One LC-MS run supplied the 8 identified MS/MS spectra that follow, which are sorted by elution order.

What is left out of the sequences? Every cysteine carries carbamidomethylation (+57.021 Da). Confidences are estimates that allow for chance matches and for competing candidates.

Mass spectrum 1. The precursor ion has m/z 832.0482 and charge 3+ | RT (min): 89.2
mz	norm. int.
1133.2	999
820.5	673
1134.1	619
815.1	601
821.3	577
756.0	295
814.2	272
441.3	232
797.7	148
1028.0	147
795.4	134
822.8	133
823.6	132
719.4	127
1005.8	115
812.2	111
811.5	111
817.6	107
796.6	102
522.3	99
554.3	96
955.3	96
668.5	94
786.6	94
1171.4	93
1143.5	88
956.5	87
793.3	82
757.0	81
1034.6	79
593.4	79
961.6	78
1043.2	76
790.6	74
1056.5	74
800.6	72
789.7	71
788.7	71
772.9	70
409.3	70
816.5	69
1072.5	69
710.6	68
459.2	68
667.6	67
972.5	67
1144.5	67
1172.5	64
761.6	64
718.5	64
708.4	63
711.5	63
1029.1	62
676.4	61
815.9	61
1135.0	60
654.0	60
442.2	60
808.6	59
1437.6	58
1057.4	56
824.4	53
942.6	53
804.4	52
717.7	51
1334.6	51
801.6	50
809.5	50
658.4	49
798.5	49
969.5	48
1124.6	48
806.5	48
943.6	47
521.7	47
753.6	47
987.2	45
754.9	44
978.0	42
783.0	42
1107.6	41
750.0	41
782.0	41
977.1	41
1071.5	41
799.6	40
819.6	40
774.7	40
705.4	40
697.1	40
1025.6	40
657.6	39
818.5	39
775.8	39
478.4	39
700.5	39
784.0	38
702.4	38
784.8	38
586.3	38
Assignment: QTPLGYREDQYSTCSDAIFSR
Confidence: confident, 99%
Other possibilities: n/a
Error: -0.1 ppm
Share of listed intensity explained: 22%
Precursor neutral mass: 2493.123 Da
Labelled peaks: 409.3 = y3, 522.3 = y4, 593.4 = y5, 708.4 = y6, 795.4 = y7, 955.3 = y8, 1056.5 = y9, 1143.5 = y10, 1028.0 = y17²⁺, 1133.2 = y19²⁺, 756.0 = y19³⁺, 816.5 = b7, 1057.4 = y9+i, 1144.5 = y10+i

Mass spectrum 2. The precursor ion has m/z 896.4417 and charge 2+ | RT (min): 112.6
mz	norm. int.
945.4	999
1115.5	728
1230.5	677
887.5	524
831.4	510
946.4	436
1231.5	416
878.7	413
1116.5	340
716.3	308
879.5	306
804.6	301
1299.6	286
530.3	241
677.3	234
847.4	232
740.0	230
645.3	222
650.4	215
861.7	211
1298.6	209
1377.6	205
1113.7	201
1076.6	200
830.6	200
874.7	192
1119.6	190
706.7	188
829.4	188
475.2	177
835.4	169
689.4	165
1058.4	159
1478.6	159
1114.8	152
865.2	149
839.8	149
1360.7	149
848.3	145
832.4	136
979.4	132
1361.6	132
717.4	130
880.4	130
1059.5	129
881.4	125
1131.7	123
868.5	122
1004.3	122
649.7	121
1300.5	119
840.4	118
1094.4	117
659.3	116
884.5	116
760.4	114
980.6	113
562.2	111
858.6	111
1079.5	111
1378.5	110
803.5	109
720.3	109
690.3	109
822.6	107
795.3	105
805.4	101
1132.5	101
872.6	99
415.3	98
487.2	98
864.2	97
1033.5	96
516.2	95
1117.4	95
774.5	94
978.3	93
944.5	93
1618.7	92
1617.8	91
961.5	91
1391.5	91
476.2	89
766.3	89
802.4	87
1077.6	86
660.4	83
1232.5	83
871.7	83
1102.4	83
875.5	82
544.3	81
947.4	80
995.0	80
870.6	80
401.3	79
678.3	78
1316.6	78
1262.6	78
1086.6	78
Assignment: IAETFDGLNDADEIIR
Confidence: confident, 99%
Other possibilities: n/a
Error: +0.1 ppm
Share of listed intensity explained: 51%
Precursor neutral mass: 1790.869 Da
Labelled peaks: 401.3 = y3, 530.3 = y4, 645.3 = y5, 716.3 = y6, 831.4 = y7, 945.4 = y8, 1115.5 = y10, 1230.5 = y11, 1377.6 = y12, 689.4 = y12²⁺, 1478.6 = y13, 740.0 = y13²⁺, 804.6 = y14²⁺, 415.3 = b4, 562.2 = b5, 677.3 = b6, 847.4 = b8, 961.5 = b9, 1262.6 = b12, 1391.5 = b13, 1617.8 = b15, 544.3 = b5-H2O, 659.3 = b6-H2O, 829.4 = b8-H2O, 1058.4 = y9 or b10-H2O, 887.5 = p-H2O²⁺, 678.3 = b6+i, 717.4 = y6+i, 832.4 = y7+i, 848.3 = b8+i, 946.4 = y8+i, 1116.5 = y10+i, 1231.5 = y11+i, 1378.5 = y12+i, 1618.7 = b15+i

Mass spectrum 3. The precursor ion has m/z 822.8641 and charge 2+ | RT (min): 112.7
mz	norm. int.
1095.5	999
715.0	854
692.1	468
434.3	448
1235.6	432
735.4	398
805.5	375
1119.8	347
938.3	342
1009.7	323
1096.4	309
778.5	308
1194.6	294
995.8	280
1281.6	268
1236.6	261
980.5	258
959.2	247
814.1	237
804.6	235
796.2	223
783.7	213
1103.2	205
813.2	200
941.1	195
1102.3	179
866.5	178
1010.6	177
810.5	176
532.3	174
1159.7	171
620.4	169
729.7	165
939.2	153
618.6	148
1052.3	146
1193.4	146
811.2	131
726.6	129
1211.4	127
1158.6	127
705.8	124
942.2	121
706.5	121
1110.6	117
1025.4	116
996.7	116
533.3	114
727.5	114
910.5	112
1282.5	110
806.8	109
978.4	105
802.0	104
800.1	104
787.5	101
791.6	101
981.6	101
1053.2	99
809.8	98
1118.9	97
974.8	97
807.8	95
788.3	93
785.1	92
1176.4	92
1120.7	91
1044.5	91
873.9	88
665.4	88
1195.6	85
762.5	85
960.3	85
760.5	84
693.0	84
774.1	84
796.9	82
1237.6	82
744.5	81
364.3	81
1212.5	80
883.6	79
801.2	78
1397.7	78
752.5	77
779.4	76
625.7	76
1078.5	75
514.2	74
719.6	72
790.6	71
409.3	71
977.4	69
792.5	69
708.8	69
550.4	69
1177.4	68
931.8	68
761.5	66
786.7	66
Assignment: SEFSVDNMDSVWTK
Confidence: confident, 99%
Other possibilities: n/a
Error: -0.1 ppm
Share of listed intensity explained: 36%
Precursor neutral mass: 1643.714 Da
Labelled peaks: 434.3 = y3, 533.3 = y4, 620.4 = y5, 735.4 = y6, 866.5 = y7, 980.5 = y8, 1095.5 = y9, 1194.6 = y10, 1281.6 = y11, 715.0 = y12²⁺, 364.3 = b3, 550.4 = b5, 665.4 = b6, 910.5 = b8, 1025.4 = b9, 1211.4 = b11, 1397.7 = b12, 1078.5 = y9-NH3, 532.3 = b5-H2O, 1193.4 = b11-H2O, 814.1 = p-H2O²⁺, 981.6 = y8+i, 1096.4 = y9+i, 1195.6 = y10+i, 1212.5 = b11+i, 1282.5 = y11+i

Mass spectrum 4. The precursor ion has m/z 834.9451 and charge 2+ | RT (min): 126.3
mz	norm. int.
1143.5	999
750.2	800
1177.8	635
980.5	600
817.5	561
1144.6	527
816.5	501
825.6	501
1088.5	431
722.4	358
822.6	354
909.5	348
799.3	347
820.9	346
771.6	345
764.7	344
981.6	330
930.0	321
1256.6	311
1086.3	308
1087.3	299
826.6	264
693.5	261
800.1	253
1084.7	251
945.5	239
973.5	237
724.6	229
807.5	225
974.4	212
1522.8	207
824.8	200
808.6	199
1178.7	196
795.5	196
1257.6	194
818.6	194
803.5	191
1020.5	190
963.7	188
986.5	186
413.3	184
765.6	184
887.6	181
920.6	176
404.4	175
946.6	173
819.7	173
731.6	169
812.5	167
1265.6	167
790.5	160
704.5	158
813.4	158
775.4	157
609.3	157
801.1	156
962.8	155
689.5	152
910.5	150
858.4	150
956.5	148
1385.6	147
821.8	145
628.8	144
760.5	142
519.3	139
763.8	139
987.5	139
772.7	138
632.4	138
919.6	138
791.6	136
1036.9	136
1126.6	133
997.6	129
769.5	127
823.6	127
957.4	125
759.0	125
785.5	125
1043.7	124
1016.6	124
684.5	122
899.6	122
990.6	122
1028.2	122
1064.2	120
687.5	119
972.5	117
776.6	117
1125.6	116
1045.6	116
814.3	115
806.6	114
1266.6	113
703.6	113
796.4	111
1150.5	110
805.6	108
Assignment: GILEIYANYLDKEK
Confidence: confident, 99%
Other possibilities: n/a
Error: -0.8 ppm
Share of listed intensity explained: 34%
Precursor neutral mass: 1667.876 Da
Labelled peaks: 404.4 = y3, 519.3 = y4, 632.4 = y5, 795.5 = y6, 909.5 = y7, 980.5 = y8, 1143.5 = y9, 1256.6 = y10, 1385.6 = y11, 693.5 = y11²⁺, 750.2 = y12²⁺, 806.6 = y13²⁺, 413.3 = b4, 689.5 = b6, 760.5 = b7, 1150.5 = b10, 1265.6 = b11, 1522.8 = b13, 1126.6 = y9-NH3, 1020.5 = b9-NH3, 825.6 = p-H2O²⁺, 796.4 = y6+i, 910.5 = y7+i, 981.6 = y8+i, 1144.6 = y9+i, 1257.6 = y10+i, 1266.6 = b11+i

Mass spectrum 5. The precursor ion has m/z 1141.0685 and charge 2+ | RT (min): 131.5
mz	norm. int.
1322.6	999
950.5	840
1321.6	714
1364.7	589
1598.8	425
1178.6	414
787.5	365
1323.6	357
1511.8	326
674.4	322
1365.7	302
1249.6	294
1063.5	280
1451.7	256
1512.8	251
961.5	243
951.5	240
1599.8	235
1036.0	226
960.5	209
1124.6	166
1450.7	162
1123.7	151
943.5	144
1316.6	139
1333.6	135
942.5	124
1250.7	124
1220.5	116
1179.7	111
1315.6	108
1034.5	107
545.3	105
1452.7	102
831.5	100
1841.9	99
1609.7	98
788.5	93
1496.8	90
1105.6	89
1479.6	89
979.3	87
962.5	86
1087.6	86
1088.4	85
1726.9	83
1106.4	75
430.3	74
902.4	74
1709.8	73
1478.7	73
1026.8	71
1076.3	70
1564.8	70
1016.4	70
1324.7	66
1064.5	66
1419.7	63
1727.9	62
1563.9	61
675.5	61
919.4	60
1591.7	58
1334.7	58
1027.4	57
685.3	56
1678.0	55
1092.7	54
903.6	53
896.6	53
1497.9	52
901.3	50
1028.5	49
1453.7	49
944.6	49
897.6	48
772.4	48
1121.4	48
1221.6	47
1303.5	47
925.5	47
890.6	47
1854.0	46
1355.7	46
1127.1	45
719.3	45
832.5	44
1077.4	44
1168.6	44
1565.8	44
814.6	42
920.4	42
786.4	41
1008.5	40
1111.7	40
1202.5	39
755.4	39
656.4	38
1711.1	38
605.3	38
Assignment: M(+15.99)SQLELLEPGSFEENLTISK
Confidence: probable, 90%
Other possibilities: n/a
Error: +1.3 ppm
Share of listed intensity explained: 20%
Precursor neutral mass: 2280.122 Da
Labelled peaks: 1321.6 = y12, 1450.7 = y13, 1563.9 = y14, 605.3 = b5, 831.5 = b7, 960.5 = b8, 430.3 = y4-H2O, 786.4 = y7-H2O, 787.5 = y7-NH3, 1063.5 = y9-NH3, 814.6 = b7-NH3, 942.5 = b8-H2O, 943.5 = b8-NH3, 788.5 = y7-NH3+i, 832.5 = b7+i, 944.6 = b8-NH3+i, 1064.5 = y9-NH3+i, 1564.8 = y14+i

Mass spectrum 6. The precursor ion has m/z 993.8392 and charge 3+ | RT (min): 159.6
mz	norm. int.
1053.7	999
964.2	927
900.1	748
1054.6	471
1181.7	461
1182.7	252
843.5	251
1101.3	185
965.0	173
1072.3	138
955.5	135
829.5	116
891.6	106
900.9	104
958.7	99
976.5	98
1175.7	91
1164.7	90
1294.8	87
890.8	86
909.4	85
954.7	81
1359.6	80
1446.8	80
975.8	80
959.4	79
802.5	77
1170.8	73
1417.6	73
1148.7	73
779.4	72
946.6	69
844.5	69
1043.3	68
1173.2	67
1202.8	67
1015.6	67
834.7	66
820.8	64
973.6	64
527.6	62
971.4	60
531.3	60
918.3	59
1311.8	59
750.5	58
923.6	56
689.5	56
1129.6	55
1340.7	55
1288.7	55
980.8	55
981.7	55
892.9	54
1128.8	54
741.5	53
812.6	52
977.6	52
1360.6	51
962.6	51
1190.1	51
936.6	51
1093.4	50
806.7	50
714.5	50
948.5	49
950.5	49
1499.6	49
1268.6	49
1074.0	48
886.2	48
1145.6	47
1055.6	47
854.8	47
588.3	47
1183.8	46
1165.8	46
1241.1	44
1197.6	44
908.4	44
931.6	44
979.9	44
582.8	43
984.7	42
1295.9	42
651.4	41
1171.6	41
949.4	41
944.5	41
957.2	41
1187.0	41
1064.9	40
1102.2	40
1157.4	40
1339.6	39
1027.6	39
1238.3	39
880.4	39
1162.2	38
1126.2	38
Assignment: DFDSWQPIHAAACWLQPEILEILVK
Confidence: confident, 99%
Other possibilities: n/a
Error: -1.4 ppm
Share of listed intensity explained: 51%
Precursor neutral mass: 2978.496 Da
Labelled peaks: 714.5 = y6, 1053.7 = y9, 1181.7 = y10, 1294.8 = y11, 1101.3 = y19²⁺, 1359.6 = y23²⁺, 651.4 = b5, 779.4 = b6, 1197.6 = b10, 1268.6 = b11, 1339.6 = b12, 1499.6 = b13, 843.5 = b14²⁺, 900.1 = b15²⁺, 964.2 = b16²⁺, 1164.7 = y10-NH3, 890.8 = b15-H2O²⁺, 1054.6 = y9+i, 1165.8 = y10-NH3+i, 1182.7 = y10+i, 1295.9 = y11+i

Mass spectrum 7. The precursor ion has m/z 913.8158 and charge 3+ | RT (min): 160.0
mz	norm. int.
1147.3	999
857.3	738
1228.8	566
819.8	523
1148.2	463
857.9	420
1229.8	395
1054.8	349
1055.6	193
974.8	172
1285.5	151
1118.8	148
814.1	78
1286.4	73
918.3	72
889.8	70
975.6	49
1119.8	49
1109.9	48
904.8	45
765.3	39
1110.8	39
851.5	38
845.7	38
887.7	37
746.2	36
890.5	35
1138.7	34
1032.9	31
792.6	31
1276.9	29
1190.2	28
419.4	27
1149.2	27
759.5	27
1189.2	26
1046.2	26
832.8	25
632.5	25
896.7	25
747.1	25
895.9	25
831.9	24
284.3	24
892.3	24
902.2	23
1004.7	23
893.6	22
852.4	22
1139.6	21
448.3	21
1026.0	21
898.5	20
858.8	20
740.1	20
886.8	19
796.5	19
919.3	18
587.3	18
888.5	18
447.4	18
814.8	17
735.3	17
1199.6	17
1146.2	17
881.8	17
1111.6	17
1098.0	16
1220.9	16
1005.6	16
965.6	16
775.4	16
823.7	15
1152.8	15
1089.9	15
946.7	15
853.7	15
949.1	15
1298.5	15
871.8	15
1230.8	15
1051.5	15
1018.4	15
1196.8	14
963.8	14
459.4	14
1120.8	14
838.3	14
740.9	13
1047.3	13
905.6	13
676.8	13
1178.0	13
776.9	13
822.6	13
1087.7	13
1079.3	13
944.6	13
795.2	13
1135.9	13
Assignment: AVLYGQCIGDAIGLLTEFLTKEEAK
Confidence: confident, 98%
Other possibilities: n/a
Error: +2.0 ppm
Share of listed intensity explained: 52%
Precursor neutral mass: 2738.426 Da
Labelled peaks: 889.8 = y16²⁺, 974.8 = y18²⁺, 1054.8 = y19²⁺, 1118.8 = y20²⁺, 1147.3 = y21²⁺, 1228.8 = y22²⁺, 819.8 = y22³⁺, 1285.5 = y23²⁺, 857.3 = y23³⁺, 284.3 = b3, 632.5 = b6, 792.6 = b7

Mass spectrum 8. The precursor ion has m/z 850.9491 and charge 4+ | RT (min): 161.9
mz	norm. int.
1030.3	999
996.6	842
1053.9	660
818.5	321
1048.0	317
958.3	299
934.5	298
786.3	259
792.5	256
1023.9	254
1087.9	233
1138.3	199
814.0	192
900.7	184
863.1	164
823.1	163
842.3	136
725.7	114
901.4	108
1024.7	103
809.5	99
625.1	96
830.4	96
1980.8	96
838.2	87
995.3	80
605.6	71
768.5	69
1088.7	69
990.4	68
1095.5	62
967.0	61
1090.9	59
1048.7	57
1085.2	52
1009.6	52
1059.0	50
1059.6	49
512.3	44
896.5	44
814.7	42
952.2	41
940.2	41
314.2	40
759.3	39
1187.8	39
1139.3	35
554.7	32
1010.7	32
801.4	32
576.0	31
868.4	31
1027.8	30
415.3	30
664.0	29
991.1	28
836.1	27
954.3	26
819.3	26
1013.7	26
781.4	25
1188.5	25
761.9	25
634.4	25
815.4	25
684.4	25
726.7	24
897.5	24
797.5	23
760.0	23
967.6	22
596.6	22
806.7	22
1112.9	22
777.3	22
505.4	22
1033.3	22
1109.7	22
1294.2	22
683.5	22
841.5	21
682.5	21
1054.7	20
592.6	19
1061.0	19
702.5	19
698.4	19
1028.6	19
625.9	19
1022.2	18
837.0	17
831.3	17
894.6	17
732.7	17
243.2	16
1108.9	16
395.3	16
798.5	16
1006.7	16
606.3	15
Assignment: (+42.01)-AEATDATLVLVTGAGGFIATHIVKQLQEEGYR
Confidence: confident, 99%
Other possibilities: n/a
Error: -0.0 ppm
Share of listed intensity explained: 63%
Precursor neutral mass: 3399.767 Da
Labelled peaks: 395.3 = y3, 781.4 = y6, 576.0 = y9²⁺, 995.3 = y17²⁺, 1023.9 = y18²⁺, 1059.0 = y19²⁺, 1087.9 = y20²⁺, 725.7 = y20³⁺, 1138.3 = y21²⁺, 1187.8 = y22²⁺, 792.5 = y22³⁺, 863.1 = y24³⁺, 900.7 = y25³⁺, 934.5 = y26³⁺, 996.6 = y28³⁺, 1030.3 = y29³⁺, 1053.9 = y30³⁺, 243.2 = b2, 314.2 = b3, 415.3 = b4, 815.4 = b8, 786.3 = y22-H2O³⁺, 684.4 = b7-H2O, 797.5 = b8-H2O, 896.5 = b9-H2O, 1009.6 = b10-H2O, 958.3 = y27³⁺ or y16-NH3²⁺, 1048.0 = y30-H2O³⁺ or y30-NH3³⁺, 897.5 = b9-H2O+i, 1010.7 = b10-H2O+i

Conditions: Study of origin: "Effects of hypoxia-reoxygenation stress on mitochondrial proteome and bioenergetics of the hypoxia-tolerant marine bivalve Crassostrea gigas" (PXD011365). Taxonomy: Magallana gigas. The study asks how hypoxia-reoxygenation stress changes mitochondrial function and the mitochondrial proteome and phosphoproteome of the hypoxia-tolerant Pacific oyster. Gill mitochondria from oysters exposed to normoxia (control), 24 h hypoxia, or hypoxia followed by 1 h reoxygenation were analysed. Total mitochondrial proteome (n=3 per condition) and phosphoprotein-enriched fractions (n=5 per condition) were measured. The sample: material: gill mitochondria; extract: phosphoprotein-enriched mitochondrial proteins. Digestion was done with trypsin. Precursors were fragmented using CID. Expect fragment mass errors of up to 0.5 m/z.